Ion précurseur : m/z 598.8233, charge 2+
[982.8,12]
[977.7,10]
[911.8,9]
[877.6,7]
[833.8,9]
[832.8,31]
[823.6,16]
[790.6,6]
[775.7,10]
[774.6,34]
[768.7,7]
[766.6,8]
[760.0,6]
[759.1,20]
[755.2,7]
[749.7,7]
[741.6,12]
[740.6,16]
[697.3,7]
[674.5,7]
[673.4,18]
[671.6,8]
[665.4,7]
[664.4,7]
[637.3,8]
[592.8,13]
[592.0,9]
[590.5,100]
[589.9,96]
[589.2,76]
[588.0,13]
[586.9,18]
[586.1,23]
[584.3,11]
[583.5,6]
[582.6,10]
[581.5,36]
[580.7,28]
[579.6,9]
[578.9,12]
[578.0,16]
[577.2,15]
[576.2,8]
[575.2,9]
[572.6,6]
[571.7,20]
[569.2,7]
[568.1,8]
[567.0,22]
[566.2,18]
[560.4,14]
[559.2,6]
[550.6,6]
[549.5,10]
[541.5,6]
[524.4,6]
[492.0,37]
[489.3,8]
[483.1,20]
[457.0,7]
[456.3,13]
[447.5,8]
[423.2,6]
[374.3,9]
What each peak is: precursor-H2O++ at 589.9 | y9++ at 492.0 | y7 at 774.6 | y6 at 673.4 | b8 at 823.6 | y5 at 560.4 | y9 at 982.8 | y7 isotope at 775.7 | y8 at 911.8 | y3 at 374.3 | y4 at 489.3 | y6 isotope at 674.5 | b5 at 524.4 | b4 at 423.2
Call: TIAHTLADQAR
Conf.: 99%
Modifications: none
Chemical formula: C50H85N17O17
Calculated mass: 1195.6309 Da
Cleavages seen: 7 of 10
Measured neutral mass: 1195.632 Da
Residues whose order the peaks leave open: T1-I2, Q9-R11

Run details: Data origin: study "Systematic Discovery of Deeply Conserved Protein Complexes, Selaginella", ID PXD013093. The analysed material came from Selaginella moellendorffii. Conditions of this sample: run type: fraction series; material: green tissue; extract: native protein extract, size exclusion chromatography; fraction: SEC fraction 06. The proteins had been digested by trypsin. Acquisition instrument: Orbitrap Fusion Lumos. Fragment masses are of low resolution, good to about 0.5 m/z.